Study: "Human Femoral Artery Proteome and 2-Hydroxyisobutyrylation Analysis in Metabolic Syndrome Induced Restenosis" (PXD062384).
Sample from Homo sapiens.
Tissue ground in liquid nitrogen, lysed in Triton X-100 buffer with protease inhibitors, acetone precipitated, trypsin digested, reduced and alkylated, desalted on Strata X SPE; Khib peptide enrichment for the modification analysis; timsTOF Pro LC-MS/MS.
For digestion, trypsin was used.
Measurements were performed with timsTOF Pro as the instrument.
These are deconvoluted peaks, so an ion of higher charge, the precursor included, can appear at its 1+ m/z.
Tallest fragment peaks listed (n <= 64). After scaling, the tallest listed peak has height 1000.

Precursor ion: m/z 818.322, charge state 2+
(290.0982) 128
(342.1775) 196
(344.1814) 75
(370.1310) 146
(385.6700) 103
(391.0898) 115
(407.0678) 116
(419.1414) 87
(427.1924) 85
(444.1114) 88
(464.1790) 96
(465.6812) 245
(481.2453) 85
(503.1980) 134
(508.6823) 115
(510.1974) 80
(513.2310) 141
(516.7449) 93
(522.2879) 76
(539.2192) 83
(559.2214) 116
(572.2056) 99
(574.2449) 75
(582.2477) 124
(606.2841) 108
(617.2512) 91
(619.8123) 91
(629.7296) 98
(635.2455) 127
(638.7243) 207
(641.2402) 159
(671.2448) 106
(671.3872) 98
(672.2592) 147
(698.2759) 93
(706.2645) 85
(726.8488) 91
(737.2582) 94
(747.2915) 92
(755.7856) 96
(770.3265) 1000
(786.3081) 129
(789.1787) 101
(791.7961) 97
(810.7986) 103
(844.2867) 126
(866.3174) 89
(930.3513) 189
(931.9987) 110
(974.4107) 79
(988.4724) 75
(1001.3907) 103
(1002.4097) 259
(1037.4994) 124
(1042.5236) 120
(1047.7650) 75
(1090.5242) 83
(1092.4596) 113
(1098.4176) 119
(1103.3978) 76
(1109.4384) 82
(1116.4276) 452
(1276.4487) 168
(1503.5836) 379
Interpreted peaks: 342.1775 [y3-H2O], 385.6700 [b6++], 465.6812 [b7++], 503.1980 [y4-NH3], 629.7296 [b10-H2O++], 635.2455 [y5], 638.7243 [b10++], 770.3265 [b6], 866.3174 [y7], 930.3513 [b7], 1001.3907 [b8], 1098.4176 [b9-H2O], 1116.4276 [b9], 1276.4487 [b10], 1503.5836 [b12]
Possible sequences:
1. HPEC[Carbamidomethyl]FVC[Carbamidomethyl]ADC[Carbamidomethyl]NLN 0.99
Elemental formula: C66H98N20O23S3 | Monoisotopic mass: 1634.6276 Da | Backbone bonds with an ion: 6 of 12 | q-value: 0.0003 | Protein match: PDZ and LIM domain protein 3 (PDLIM3, Q53GG5) | Peptide ends: one end was not made by the enzyme